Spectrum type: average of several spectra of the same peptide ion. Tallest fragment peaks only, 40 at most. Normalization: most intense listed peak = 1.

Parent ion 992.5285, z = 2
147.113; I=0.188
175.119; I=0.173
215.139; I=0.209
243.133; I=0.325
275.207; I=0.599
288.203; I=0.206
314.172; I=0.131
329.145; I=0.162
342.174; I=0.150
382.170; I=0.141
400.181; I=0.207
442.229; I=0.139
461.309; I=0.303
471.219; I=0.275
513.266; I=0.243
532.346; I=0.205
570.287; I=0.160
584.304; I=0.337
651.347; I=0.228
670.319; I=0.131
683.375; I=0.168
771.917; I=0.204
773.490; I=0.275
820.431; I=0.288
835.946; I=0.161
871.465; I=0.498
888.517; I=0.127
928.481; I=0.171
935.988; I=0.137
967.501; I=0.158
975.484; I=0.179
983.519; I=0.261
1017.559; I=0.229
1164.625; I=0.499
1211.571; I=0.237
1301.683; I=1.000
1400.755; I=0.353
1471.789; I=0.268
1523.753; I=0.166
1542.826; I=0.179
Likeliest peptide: IEAGAAAVHFEDQLASVKK
Confidence: very strong
PTMs: none | Molecular formula: C88H142N24O28 | Explained intensity: 84% | From protein: Isocitrate lyase (aceA, P0A9G6) | Location: 176-194
Marked peaks: y11 (1301.683), y2 (275.207), y10 (1164.625), y17^2 (871.465), y12 (1400.755), b7 (584.304), b2 (243.133), y4 (461.309), b9 (820.431), y7 (773.490), y13 (1471.789), parent-H2O^2 (983.519), b6 (513.266), b12 (1211.571), y9 (1017.559), y11^2 (651.347), a2 (215.139), y5 (532.346), y14^2 (771.917), y1 (147.113), y14 (1542.826), b8 (683.375), b15 (1523.753), int(EAGA) (329.145), y16^2 (835.946), b10 (967.501), b5 (442.229), y18^2 (935.988), b3 (314.172), b13^2 (670.319), y8 (888.517)

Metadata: The material is from Escherichia coli. Spectra were acquired by HCD fragmentation.